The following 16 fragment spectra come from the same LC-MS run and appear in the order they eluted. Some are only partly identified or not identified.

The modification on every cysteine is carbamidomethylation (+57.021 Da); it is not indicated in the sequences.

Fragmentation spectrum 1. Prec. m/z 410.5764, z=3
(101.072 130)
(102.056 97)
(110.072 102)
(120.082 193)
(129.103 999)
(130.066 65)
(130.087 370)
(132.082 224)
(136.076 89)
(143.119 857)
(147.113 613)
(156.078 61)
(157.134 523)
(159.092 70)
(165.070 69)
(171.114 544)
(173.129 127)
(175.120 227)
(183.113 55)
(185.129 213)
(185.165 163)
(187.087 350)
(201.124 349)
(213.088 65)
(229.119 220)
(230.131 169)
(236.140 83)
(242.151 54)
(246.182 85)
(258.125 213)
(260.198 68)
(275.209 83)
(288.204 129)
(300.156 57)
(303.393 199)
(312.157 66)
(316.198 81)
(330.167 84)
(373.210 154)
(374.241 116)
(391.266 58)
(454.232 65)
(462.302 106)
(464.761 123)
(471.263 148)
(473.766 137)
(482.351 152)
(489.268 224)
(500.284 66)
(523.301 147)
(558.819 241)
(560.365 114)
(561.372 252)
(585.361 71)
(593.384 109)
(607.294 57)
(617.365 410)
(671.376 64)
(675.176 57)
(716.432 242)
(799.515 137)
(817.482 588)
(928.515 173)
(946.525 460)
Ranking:
#1 LAVETVKDNLK (prob. 99%)
Precursor mass error: +3.8 ppm | Cleavage: one end was not made by the enzyme
Peaks accounted for: 129.103 y1-H2O | 147.113 y1 | 817.482 y7 | 157.134 a2 | 946.525 y8 | 617.365 y5 | 130.087 y1-NH3 | 716.432 y6 | 558.819 y10++ | 489.268 y4 | 185.129 b2 | 928.515 y8-H2O | 471.263 y4-H2O | 523.301 y9++ | 473.766 y8++ | 464.761 y8-H2O++ | 374.241 y3 | 102.056 Imm-E | 330.167 internal VET | 260.198 y2 | 312.157 internal VET-H2O | 300.156 internal AVE

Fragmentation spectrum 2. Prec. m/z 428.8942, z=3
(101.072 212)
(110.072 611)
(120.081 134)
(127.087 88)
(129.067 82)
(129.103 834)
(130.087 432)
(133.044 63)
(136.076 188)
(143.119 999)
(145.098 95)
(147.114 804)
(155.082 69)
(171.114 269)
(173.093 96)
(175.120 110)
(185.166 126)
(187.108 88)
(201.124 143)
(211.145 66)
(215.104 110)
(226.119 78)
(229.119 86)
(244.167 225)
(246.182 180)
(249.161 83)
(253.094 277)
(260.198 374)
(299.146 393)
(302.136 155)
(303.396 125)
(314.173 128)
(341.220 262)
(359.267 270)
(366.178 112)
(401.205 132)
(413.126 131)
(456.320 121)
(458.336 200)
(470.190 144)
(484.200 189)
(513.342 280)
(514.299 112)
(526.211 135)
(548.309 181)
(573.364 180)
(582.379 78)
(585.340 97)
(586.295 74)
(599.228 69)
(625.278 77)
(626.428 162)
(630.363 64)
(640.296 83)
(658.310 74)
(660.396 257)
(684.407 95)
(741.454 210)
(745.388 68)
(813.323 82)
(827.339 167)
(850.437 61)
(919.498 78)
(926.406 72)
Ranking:
#1 LDHCVSDVVIK (prob. 75%)
Peaks accounted for: 129.103 y1-H2O | 147.114 y1 | 110.072 Imm-H | 130.087 y1-NH3 | 260.198 y2 | 359.267 y3 | 660.396 y6 | 741.454 y7-H2O | 458.336 y4 | 484.200 internal HCVS | 573.364 y5 | 827.339 b7 | 302.136 internal VSD | 201.124 a2 | 526.211 b4 | 401.205 internal VSDV | 413.126 internal DHC | 314.173 internal DVV | 366.178 b3 | 229.119 b2 | 919.498 y8 | 625.278 b5 | 586.295 y10++ | 926.406 b8 | 133.044 Imm-C(cam)

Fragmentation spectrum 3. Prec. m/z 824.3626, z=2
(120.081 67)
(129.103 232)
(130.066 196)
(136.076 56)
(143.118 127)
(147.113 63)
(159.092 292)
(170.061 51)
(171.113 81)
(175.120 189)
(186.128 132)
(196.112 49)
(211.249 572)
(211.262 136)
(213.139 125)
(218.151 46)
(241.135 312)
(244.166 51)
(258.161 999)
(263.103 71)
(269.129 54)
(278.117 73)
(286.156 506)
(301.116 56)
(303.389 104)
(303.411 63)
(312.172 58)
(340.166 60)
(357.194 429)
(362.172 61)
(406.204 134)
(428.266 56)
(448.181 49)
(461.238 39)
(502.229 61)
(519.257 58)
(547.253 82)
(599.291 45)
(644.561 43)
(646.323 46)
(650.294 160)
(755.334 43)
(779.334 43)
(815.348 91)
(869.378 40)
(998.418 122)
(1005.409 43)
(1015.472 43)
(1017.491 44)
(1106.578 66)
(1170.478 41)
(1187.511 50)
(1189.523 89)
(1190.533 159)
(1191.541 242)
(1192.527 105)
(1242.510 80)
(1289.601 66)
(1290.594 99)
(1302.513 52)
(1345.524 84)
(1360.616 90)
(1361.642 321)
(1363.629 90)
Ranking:
#1 WVAVGDENYGEGSSR, carrying a sodium ion in place of a proton (+21.982 Da) at an undetermined site (prob. 90%)
Peaks accounted for: 258.161 a2 | 286.156 b2 | 357.194 b3 | 159.092 Imm-W | 175.120 y1 | 650.294 b6 | 406.204 y4 | 998.418 y9 | 815.348 precursor-H2O++ | 1345.524 y13-NH3 | 1242.510 b11 | 136.076 Imm-Y | 779.334 b7 | 755.334 y7 | 869.378 y8

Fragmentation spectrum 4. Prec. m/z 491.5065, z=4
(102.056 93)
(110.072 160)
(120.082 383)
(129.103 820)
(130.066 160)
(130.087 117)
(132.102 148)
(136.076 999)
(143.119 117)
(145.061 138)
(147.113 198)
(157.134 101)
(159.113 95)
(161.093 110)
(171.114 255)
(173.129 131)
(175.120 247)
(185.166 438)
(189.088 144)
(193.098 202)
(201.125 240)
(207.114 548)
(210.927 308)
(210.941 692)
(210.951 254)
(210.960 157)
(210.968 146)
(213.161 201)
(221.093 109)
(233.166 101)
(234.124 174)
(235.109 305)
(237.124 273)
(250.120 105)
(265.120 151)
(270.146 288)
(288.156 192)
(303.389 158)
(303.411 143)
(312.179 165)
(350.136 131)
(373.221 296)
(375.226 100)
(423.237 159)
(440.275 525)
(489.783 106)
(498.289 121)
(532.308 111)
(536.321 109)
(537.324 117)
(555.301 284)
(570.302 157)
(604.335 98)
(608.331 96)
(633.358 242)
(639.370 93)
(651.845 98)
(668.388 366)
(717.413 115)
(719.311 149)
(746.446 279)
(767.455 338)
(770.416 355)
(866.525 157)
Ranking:
#1 TSVLSGDSGYEVVLDHRK at M+1 (prob. 99%)
Peaks accounted for: 136.076 Imm-Y | 129.103 y1-H2O | 440.275 y3 | 668.388 y5 | 767.455 y6 | 270.146 b3-H2O | 555.301 y4 | 147.113 y1 | 288.156 b3 | 110.072 Imm-H | 866.525 y7 | 189.088 b2 | 350.136 internal GYE | 498.289 y8++ | 130.087 y1-NH3 | 161.093 a2 | 375.226 y6-H2O++ | 651.845 y11++ | 608.331 y10++ | 102.056 Imm-E

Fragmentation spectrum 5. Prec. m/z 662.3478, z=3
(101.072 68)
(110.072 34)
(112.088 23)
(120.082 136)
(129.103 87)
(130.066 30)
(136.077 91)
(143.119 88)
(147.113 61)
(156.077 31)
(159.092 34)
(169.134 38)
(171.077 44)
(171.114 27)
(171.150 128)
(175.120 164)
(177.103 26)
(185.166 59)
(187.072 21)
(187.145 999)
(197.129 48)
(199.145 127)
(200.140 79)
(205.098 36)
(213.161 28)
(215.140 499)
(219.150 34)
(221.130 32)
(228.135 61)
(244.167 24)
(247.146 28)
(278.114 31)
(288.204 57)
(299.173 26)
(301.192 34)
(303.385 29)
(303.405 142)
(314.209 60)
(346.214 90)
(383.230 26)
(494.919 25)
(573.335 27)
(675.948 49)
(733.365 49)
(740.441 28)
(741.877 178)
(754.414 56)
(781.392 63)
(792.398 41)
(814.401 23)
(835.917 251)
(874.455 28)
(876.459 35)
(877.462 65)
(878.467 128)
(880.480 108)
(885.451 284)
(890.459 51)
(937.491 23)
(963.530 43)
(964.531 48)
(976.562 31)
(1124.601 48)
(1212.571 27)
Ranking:
#1 TLVSTPGVYERPHWWR at M+1 (prob. 90%)
Peaks accounted for: 187.145 a2 | 215.140 b2 | 885.451 y14++ | 835.917 y13++ | 741.877 y11++ | 175.120 y1 | 136.077 Imm-Y | 781.392 y5 | 314.209 b3 | 185.166 internal LV-CO | 733.365 y11-NH3++ | 197.129 b2-H2O | 792.398 y12++ | 159.092 Imm-W | 110.072 Imm-H | 213.161 internal LV | 1212.571 y8-NH3 | 383.230 b4-H2O | 112.088 Imm-R-NH3 | 937.491 y6

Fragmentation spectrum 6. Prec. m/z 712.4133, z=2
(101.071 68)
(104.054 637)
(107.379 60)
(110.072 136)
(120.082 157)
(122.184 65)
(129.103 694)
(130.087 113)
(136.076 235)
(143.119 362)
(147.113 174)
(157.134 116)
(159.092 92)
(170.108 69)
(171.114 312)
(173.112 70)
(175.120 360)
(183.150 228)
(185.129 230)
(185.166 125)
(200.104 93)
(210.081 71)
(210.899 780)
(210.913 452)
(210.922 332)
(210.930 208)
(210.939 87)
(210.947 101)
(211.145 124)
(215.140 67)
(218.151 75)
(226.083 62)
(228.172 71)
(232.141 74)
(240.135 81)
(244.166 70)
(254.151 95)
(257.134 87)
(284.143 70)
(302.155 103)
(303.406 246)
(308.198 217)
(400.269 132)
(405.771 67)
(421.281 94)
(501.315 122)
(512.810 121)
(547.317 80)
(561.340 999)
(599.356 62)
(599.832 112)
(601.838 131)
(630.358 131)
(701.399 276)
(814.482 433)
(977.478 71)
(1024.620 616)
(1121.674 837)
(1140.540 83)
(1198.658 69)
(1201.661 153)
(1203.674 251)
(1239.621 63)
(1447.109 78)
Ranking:
#1 GIMPPILAETPKR at M+1 (prob. 99%)
Peaks accounted for: 561.340 y10++ | 1121.674 y10 | 104.054 Imm-M | 1024.620 y9 | 814.482 y7 | 143.119 a2 | 175.120 y1 | 171.114 b2 | 701.399 y6 | 185.129 internal LA | 183.150 internal PI-CO | 308.198 internal PPI | 400.269 y3 | 630.358 y5 | 211.145 internal PI | 501.315 y4 | 512.810 y9++ | 157.134 internal LA-CO | 302.155 b3 | 421.281 internal PPIL | 284.143 b3-H2O

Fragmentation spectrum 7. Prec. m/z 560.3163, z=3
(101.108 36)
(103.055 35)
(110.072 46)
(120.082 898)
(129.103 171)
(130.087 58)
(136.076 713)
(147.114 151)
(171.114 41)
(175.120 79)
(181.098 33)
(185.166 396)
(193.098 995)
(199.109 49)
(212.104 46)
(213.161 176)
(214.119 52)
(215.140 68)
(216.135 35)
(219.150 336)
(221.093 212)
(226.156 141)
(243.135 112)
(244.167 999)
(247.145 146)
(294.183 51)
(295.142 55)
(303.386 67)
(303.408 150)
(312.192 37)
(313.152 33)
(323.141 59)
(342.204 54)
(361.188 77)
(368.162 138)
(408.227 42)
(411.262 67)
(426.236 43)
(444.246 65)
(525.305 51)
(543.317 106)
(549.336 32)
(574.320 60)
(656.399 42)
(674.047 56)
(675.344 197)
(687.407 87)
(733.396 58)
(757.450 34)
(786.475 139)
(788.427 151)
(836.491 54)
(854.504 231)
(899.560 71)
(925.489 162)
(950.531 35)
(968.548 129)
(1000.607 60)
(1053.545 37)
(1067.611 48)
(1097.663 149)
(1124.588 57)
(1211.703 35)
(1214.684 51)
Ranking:
#1 GYFVNPTIVLSKDPK at M+1 (prob. 99%)
Peaks accounted for: 244.167 y2 | 193.098 a2 | 120.082 Imm-F | 136.076 Imm-Y | 185.166 internal IV-CO | 219.150 internal FV-CO | 221.093 b2 | 213.161 internal IV | 129.103 y1-H2O | 147.114 y1 | 1097.663 y10 | 247.145 internal FV | 226.156 y2-H2O | 786.475 y7 | 368.162 b3 | 687.407 y6 | 361.188 internal FVN | 899.560 y8 | 215.140 internal TI | 411.262 internal PTIV | 444.246 internal LSKD | 574.320 y5 | 1000.607 y9 | 130.087 y1-NH3 | 295.142 internal NPT-H2O | 214.119 internal VN | 294.183 internal PTI-H2O | 199.109 internal PT | 212.104 internal NP | 426.236 internal NPTI | 171.114 internal PT-CO | 312.192 internal PTI | 101.108 Imm-K | 1211.703 y11 | 216.135 internal SK | 313.152 internal NPT | 181.098 internal PT-H2O | 549.336 y10++

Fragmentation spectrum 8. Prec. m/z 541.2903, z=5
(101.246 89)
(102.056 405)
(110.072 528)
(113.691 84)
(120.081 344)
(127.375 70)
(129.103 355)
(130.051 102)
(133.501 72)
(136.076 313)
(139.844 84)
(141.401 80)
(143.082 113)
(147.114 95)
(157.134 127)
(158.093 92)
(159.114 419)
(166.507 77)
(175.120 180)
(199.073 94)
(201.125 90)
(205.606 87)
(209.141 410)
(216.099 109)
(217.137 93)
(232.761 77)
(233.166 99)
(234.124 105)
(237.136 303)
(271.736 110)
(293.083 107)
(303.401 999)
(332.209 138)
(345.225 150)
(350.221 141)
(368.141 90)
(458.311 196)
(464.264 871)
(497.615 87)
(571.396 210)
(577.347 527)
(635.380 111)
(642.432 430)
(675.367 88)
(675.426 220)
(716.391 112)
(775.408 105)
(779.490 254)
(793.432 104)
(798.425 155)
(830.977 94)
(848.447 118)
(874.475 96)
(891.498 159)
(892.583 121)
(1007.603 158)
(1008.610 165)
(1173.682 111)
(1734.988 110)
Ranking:
#1 HVINLESVNTYEGTHDIHALILGR at M+1 (prob. 95%)
Peaks accounted for: 464.264 b4 | 110.072 Imm-H | 577.347 b5 | 642.432 y6 | 209.141 a2 | 102.056 Imm-E | 136.076 Imm-Y | 237.136 b2 | 779.490 y7 | 571.396 y5 | 458.311 y4 | 175.120 y1 | 1008.610 y9 iso1 | 1007.603 y9 | 345.225 y3 | 350.221 b3 | 332.209 b3-H2O | 892.583 y8 | 848.447 y15++ | 716.391 y13++ | 216.099 internal NT | 775.408 b7-H2O | 874.475 b8-H2O | 158.093 y1-NH3

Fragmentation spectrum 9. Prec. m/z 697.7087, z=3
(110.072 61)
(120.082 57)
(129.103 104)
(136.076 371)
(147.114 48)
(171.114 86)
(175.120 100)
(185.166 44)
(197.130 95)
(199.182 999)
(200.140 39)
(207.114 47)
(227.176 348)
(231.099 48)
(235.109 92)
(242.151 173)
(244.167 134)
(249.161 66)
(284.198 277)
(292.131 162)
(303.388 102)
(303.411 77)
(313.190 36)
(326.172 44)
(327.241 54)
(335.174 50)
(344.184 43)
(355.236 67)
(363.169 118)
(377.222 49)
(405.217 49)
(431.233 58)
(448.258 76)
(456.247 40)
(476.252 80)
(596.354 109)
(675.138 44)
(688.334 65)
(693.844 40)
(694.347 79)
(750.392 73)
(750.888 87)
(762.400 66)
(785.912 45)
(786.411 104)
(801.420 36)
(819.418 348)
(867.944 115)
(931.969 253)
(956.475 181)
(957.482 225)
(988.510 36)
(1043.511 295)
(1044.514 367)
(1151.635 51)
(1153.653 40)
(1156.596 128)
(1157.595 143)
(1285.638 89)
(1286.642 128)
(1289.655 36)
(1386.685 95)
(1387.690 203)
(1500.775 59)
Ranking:
#1 ILGAYALTEISHGTNALGMR at M+3 (prob. 99%)
Peaks accounted for: 199.182 a2 | 136.076 Imm-Y | 1044.514 y10 iso1 | 819.418 y8 | 227.176 b2 | 1043.511 y10 | 284.198 b3 | 957.482 y9 iso1 | 1387.690 y13 iso1 | 956.475 y9 | 242.151 internal LGA | 292.131 internal GAY | 1157.595 y11 iso1 | 1156.596 y11 | 1286.642 y12 iso1 | 363.169 internal GAYA | 786.411 y15++ iso1 | 175.120 y1 | 1386.685 y13 | 235.109 internal AY | 1285.638 y12 | 750.888 y14++ iso1 | 171.114 internal LG | 694.347 y13++ iso1 | 750.392 y14++ | 355.236 b4 | 762.400 y7 | 110.072 Imm-H | 327.241 a4 | 405.217 internal LGAY | 231.099 internal TE | 207.114 internal AY-CO | 785.912 y15++ | 326.172 internal LTE-H2O | 344.184 internal LTE | 693.844 y13++

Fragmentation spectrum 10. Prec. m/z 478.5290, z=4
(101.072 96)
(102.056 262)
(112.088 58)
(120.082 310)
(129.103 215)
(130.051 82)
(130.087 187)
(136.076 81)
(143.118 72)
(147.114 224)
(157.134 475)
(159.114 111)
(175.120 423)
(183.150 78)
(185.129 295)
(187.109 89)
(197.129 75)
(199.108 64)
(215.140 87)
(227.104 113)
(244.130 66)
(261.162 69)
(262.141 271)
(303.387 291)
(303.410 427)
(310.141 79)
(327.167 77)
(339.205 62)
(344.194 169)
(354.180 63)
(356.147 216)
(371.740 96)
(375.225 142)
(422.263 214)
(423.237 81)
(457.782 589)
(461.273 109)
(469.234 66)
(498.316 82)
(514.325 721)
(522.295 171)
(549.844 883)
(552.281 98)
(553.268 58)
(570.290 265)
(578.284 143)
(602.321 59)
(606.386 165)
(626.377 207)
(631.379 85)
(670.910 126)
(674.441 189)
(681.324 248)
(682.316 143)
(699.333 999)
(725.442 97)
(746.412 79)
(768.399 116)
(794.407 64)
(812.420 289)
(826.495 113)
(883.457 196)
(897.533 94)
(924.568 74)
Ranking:
#1 KNTPEEIALATVQALRR at M+1 (prob. 99%)
Peaks accounted for: 699.333 b6 | 549.844 y10++ | 514.325 y9++ | 457.782 y8++ | 157.134 internal IA-CO | 175.120 y1 | 185.129 internal IA | 812.420 b7 | 570.290 b5 | 102.056 Imm-E | 681.324 b6-H2O | 356.147 internal PEE | 422.263 y7++ | 626.377 y5-NH3 | 883.457 b8 | 344.194 b3 | 606.386 y11++ | 670.910 y12++ | 826.495 y7-NH3 | 227.104 internal PE | 552.281 b5-H2O | 725.442 y6-NH3 | 371.740 y6++ | 101.072 Imm-Q | 897.533 y8-NH3 | 215.140 y5+++ | 498.316 y4-NH3 | 423.237 b4-H2O | 327.167 b3-NH3 | 469.234 internal PEEI | 794.407 b7-H2O | 199.108 internal TP | 112.088 Imm-R-NH3 | 553.268 b5-NH3

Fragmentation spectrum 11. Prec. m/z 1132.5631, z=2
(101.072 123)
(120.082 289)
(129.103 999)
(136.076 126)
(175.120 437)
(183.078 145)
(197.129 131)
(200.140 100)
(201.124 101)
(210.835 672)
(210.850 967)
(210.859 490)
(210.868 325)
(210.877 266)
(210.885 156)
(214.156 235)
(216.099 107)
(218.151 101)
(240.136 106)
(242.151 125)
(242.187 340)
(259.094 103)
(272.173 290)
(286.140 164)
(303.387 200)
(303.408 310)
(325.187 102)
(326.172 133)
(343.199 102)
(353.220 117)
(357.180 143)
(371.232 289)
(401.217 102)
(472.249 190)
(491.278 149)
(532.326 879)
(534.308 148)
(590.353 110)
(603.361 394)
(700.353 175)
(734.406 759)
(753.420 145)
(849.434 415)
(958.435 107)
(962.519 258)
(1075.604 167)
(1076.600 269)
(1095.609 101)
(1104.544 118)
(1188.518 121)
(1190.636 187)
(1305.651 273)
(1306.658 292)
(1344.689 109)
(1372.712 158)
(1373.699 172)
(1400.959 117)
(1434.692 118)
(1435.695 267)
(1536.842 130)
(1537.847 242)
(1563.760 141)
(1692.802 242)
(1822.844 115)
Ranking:
#1 LKEAEEQEDDLLDMAPFLR at M+2 (prob. 55%)
#2 LKEAEEQ[+0.9840]EDDLLDMAPFLR at M+1 (prob. 40%)
The extra dalton could be deamidation or an isotope peak.
Peaks accounted for for the leading candidate: 532.326 y4 | 734.406 y6 | 175.120 y1 | 849.434 y7 | 603.361 y5 | 242.187 b2 | 1306.658 y11 iso1 | 371.232 b3 | 120.082 Imm-F | 1305.651 y11 | 1076.600 y9 iso1 | 1435.695 y12 iso1 | 962.519 y8 | 1190.636 y10 | 700.353 b6 | 1075.604 y9 | 101.072 Imm-Q | 1434.692 y12 | 353.220 b3-H2O

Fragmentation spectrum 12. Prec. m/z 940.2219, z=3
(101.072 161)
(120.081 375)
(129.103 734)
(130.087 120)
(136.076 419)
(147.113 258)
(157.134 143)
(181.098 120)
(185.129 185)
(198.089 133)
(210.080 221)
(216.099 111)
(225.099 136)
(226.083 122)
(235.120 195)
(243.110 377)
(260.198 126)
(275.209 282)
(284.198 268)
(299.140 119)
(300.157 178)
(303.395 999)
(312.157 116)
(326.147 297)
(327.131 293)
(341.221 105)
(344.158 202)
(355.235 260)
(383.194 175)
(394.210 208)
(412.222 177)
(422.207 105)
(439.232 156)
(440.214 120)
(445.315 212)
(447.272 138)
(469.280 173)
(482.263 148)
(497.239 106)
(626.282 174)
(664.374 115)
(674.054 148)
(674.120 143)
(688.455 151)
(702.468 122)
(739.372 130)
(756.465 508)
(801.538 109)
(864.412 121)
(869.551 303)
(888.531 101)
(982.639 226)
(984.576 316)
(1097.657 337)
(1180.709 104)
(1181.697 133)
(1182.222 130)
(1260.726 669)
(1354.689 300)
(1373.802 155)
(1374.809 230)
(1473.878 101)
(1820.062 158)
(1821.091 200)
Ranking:
#1 QNTIGELLKPHLVIYLDLPVDAVKK at M+2 (prob. 99%)
Peaks accounted for: 129.103 y1-H2O | 1260.726 y11 | 756.465 y7 | 136.076 Imm-Y | 243.110 b2 | 1097.657 y10 | 984.576 y9 | 869.551 y8 | 326.147 b3-H2O | 327.131 b3-NH3 | 275.209 y2 | 147.113 y1 | 1374.809 y12 iso1 | 445.315 y4 | 344.158 b3 | 235.120 internal PH | 300.157 internal IGE | 383.194 internal PVDA | 626.282 b6-NH3 | 101.072 a1 | 1820.062 y16 | 439.232 b4-H2O | 1373.802 y12 | 482.263 internal PVDAV | 447.272 internal PHLV | 225.099 b2-H2O | 198.089 internal NT-H2O | 739.372 b7-NH3 | 226.083 b2-NH3 | 130.087 y1-NH3 | 440.214 b4-NH3 | 312.157 internal PVD | 664.374 b12-NH3++ | 216.099 internal NT | 497.239 b5-NH3 | 1180.709 y21++

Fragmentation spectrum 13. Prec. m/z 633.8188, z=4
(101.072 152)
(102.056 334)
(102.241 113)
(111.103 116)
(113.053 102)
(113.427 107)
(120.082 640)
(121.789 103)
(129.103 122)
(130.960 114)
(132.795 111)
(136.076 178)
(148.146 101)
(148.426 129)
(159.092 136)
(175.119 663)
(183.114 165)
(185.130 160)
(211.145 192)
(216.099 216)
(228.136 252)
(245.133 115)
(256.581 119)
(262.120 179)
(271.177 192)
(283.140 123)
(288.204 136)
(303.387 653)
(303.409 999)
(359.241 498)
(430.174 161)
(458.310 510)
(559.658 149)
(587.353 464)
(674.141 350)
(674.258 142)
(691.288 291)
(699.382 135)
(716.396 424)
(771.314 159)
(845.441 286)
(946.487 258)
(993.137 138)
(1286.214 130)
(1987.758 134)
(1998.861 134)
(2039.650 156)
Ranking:
#1 FNWQDPLNLESQLTEEEVAIR at M+1 (prob. 95%)
Peaks accounted for: 175.119 y1 | 120.082 Imm-F | 458.310 y4 | 359.241 y3 | 587.353 y5 | 716.396 y6 | 102.056 Imm-E | 691.288 b5 | 845.441 y7 | 946.487 y8 | 228.136 internal LN | 216.099 internal SQ | 271.177 y2-NH3 | 211.145 internal PL | 262.120 b2 | 430.174 internal WQD | 185.130 internal AI | 771.314 b6-NH3 | 101.072 Imm-Q | 674.258 b5-NH3 | 159.092 Imm-W | 288.204 y2

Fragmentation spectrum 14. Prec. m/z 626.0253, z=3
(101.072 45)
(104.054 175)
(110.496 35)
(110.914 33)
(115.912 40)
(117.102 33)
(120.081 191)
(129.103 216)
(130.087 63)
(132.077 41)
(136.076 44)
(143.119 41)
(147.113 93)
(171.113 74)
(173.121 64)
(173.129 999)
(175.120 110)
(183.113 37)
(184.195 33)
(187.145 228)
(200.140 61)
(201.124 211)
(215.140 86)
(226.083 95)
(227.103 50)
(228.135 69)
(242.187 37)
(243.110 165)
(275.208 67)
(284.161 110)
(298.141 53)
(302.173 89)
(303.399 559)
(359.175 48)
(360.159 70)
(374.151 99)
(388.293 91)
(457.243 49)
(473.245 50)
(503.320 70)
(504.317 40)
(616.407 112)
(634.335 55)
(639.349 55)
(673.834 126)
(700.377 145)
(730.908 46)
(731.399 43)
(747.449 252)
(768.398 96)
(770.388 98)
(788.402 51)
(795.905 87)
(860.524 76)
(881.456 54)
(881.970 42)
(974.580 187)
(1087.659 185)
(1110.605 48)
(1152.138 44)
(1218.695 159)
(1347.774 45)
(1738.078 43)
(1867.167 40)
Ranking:
#1 SLTLNQMINIMLDLKK at M+1 (prob. 99%)
Peaks accounted for: 173.129 a2 | 747.449 y6 | 187.145 internal LT-CO | 129.103 y1-H2O | 201.124 b2 | 974.580 y8 | 1087.659 y9 | 104.054 Imm-M | 243.110 internal NQ | 1218.695 y10 | 616.407 y5 | 284.161 b3-H2O | 374.151 internal NQM | 770.388 b7-H2O | 147.113 y1 | 388.293 y3 | 302.173 b3 | 215.140 internal LT | 860.524 y7 | 503.320 y4 | 360.159 internal MLD | 228.135 internal LN | 275.208 y2 | 130.087 y1-NH3 | 200.140 internal LN-CO | 639.349 b6-H2O | 788.402 b7 | 473.245 internal IMLD | 457.243 internal TLNQ | 359.175 internal MIN | 1110.605 b10-H2O | 730.908 y12++ | 101.072 Imm-Q | 183.113 b2-H2O | 242.187 internal LK

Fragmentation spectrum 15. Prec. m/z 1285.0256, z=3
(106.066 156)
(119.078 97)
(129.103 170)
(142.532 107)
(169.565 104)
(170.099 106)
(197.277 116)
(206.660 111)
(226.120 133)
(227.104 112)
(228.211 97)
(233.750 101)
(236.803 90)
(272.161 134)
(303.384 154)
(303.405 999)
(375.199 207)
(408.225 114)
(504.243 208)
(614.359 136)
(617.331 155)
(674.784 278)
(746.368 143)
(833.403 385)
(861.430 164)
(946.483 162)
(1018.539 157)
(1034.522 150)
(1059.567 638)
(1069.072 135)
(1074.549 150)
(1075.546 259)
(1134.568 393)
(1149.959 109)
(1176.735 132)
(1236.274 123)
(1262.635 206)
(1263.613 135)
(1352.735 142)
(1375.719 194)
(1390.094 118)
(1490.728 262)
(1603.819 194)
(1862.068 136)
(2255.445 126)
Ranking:
#1 TGIATLTMNRPPVNSQNVQLLLDLQTSISEIENNK at M+1 (prob. 60%)
#2 TGIATLTMNRPPVNSQN[+0.9840]VQLLLDLQTSISEIENNK (prob. 15%)
#3 TGIATLTMNRPPVN[+0.9840]SQNVQLLLDLQTSISEIENNK (prob. 10%)
The extra dalton could be deamidation or an isotope peak.
Peaks accounted for for the leading candidate: 1059.567 b10 | 1134.568 y10 | 833.403 y7 | 1490.728 y13 | 504.243 y4 | 375.199 y3 | 1262.635 y11 | 1603.819 y14 | 1375.719 y12 | 129.103 y1-H2O | 946.483 y8 | 617.331 y5 | 746.368 y6 | 1352.735 b13 | 272.161 b3 | 408.225 internal PPVN

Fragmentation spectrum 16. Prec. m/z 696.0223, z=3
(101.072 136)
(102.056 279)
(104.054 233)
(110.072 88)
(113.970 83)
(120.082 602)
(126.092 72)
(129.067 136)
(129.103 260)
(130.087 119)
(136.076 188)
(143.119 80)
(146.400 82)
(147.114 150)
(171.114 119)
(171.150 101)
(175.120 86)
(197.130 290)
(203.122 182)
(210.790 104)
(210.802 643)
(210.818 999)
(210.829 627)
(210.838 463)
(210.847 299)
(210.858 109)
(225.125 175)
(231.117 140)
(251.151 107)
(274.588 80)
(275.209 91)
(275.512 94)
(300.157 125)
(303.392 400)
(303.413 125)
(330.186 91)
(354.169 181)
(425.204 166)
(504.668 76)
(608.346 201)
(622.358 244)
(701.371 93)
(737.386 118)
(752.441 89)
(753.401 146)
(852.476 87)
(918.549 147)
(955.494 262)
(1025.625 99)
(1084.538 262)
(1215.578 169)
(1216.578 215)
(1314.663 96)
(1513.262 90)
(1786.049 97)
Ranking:
#1 QLEAVVMVMEAFEGFEKK at M+1 (prob. 90%)
Peaks accounted for: 120.082 Imm-F | 102.056 Imm-E | 955.494 y8 | 1084.538 y9 | 129.103 y1-H2O | 622.358 b6-H2O | 104.054 Imm-M | 1216.578 y10 iso1 | 608.346 y5 | 354.169 b3-NH3 | 225.125 b2-NH3 | 1215.578 y10 | 425.204 b4-NH3 | 147.114 y1 | 753.401 b7-H2O | 101.072 a1 | 300.157 internal EAV | 130.087 y1-NH3 | 737.386 y6 | 330.186 internal VVM | 275.209 y2 | 852.476 b8-H2O

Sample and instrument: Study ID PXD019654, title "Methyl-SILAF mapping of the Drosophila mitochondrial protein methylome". The biological material was derived from Drosophila melanogaster. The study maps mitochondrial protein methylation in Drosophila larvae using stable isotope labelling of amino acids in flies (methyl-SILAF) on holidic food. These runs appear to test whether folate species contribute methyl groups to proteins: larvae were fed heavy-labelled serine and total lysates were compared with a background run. The proteins underwent trypsin digestion. MS/MS fragmentation: HCD.